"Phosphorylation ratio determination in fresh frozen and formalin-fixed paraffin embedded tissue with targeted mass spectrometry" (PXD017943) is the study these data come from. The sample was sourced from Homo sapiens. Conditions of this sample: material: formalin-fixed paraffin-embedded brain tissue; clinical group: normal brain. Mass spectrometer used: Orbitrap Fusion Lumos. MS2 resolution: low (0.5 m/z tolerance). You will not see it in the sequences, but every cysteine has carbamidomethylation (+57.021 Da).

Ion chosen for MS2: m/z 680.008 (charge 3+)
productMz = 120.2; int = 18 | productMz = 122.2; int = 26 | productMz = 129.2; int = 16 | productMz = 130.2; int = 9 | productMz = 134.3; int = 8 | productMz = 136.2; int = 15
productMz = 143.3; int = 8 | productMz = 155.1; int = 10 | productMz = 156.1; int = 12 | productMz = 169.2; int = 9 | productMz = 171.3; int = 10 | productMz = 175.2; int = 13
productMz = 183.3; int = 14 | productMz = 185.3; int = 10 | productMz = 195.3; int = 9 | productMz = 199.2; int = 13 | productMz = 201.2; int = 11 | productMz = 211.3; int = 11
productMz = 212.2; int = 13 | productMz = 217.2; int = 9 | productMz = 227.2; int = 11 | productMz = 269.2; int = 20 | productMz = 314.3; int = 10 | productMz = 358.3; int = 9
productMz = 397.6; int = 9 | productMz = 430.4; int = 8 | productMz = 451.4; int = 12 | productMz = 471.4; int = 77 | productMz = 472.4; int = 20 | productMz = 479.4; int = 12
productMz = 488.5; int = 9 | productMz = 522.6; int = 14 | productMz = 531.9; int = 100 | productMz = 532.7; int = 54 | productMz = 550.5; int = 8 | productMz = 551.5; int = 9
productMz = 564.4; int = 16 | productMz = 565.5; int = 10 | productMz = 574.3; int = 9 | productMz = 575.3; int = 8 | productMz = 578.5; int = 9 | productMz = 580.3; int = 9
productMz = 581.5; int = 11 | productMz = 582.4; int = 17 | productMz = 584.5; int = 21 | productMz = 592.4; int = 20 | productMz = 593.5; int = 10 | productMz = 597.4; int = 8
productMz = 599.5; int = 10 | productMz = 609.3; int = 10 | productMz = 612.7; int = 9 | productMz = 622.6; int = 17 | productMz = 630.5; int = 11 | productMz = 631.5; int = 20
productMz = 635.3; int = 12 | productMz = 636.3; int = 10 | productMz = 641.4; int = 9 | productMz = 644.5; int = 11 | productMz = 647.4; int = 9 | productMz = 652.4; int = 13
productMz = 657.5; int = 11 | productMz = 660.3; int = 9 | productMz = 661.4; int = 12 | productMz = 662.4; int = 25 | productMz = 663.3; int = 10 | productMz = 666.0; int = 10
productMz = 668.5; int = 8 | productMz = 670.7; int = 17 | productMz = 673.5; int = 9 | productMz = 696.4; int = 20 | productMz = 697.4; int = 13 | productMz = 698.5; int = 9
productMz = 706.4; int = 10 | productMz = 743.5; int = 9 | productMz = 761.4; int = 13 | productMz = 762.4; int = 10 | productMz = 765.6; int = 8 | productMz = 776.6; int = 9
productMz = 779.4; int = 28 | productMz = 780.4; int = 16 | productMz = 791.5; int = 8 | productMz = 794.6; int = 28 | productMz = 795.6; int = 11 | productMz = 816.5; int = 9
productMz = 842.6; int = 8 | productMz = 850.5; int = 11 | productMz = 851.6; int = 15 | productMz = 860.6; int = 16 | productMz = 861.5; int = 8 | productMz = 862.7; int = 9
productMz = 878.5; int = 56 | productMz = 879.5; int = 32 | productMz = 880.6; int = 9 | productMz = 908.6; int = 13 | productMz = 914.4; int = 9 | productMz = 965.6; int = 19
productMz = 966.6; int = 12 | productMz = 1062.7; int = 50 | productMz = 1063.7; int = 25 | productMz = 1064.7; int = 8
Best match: LSPPGGSGS(ph)GVPGGGPLLPAAGR
P(correct): 0.60
Other contenders: LSPPGGS(ph)GSGVPGGGPLLPAAGR - 0.35
Protein: Neuroligin-2 (NLGN2, Q8NFZ4)
Ions assigned (first sequence):
y(1) 175.2
b(2)-H2O 183.3
b(2) 201.2
y(5) 471.4
y(5) M+1 472.4
b(12)-H3PO4 2+ 488.5
y(12) 2+ 531.9
y(13) 2+ 581.5
y(6) 584.5
b(16)-H3PO4 2+ 622.6
y(17) 2+ 765.6
y(8)-H2O 776.6
y(8) 794.6
y(8) M+1 795.6
y(9) 851.6
b(11)-H3PO4 878.5
b(11)-H3PO4 M+1 879.5
y(10) 908.6
y(11) 965.6
y(11) M+1 966.6
y(12) 1062.7
y(12) M+1 1063.7